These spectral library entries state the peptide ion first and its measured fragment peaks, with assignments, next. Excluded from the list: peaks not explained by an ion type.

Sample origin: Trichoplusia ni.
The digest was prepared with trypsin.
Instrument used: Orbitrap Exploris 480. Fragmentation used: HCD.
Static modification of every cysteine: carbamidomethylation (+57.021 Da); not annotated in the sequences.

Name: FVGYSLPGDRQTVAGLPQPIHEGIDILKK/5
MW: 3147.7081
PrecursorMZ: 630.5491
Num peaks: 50
120.081 75 imm. F
129.102 62 y1-18
130.087 12 y1-17
136.076 28 imm. Y
147.113 21 y1
173.129 9 int SL-28
193.097 20 int GY-28
198.123 18 int PQ-28
201.123 8 int SL
219.149 88 a2
221.092 7 int GY
226.118 73 int PQ
242.186 6 int LK
247.144 38 b2
275.208 17 y2
290.114 19 int GYS-18
304.165 17 b3
308.123 21 int GYS
388.291 7 y3
436.256 8 int LPQP
439.234 10 a4
467.230 6 b4
496.624 47 y13(3+)
496.958 65 y13(3+) M+1
501.376 11 y4
526.808 25 y9(2+)
536.251 7 b5-18
554.262 10 b5
573.314 7 int PQPIH
623.370 6 y11-17(2+)
652.325 14 b12-18(2+)
655.313 16 int PGDRQT
661.331 17 b12(2+)
667.347 10 b6
686.903 9 y12-18(2+)
687.399 18 y12-17(2+)
702.359 9 int PQPIHE
744.433 100 y13(2+)
765.895 8 b15-18(2+)
774.893 6 b15(2+)
775.393 6 b15(2+) M+1
786.511 17 y7
828.130 29 y23(3+)
828.466 72 y23(3+) M+1
829.484 15 y15(2+)
865.005 14 y16(2+)
865.505 18 y16(2+) M+1
915.554 11 y8
1052.611 24 y9
1262.745 52 y11
Confidence: 99%

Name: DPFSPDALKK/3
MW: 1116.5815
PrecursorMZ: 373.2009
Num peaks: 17
120.081 40 imm. F
129.102 39 y1-18
130.086 30 y1-17
147.113 100 y1
185.093 18 a2
213.087 19 b2
230.169 16 y4(2+)
275.208 13 y2
327.201 12 y6-18(2+)
334.860 10 y9(3+)
336.208 31 y6(2+)
379.722 11 y7(2+)
388.292 8 y3
459.329 16 y4
574.358 12 y5
671.410 24 y6
758.438 12 y7
Confidence: 99%

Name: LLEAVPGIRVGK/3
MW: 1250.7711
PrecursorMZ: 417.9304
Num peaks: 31
129.102 3 y1-18
130.086 1 y1-17
143.118 5 int AV-28
155.082 3 int PG
171.113 2 int AV
173.092 9 int EA-28
183.076 5 int EA-18
199.180 39 a2
201.087 35 int EA
215.139 6 int LE-28
227.175 10 b2
243.134 11 int LE
254.150 3 int VPG
300.156 3 int EAV
314.171 16 int LEA
355.223 2 y7-17(2+)
356.217 1 b3
363.734 63 y7(2+)
413.268 2 y8(2+)
413.769 2 y8(2+) M+1
424.267 1 int PGIR
459.304 2 y4
504.303 1 y10-18(2+)
513.307 1 y10(2+)
572.390 2 y5
580.360 2 int PGIRVG
629.408 14 y6
709.438 3 y7-17
726.462 100 y7
825.531 3 y8
896.567 6 y9
Confidence: 99%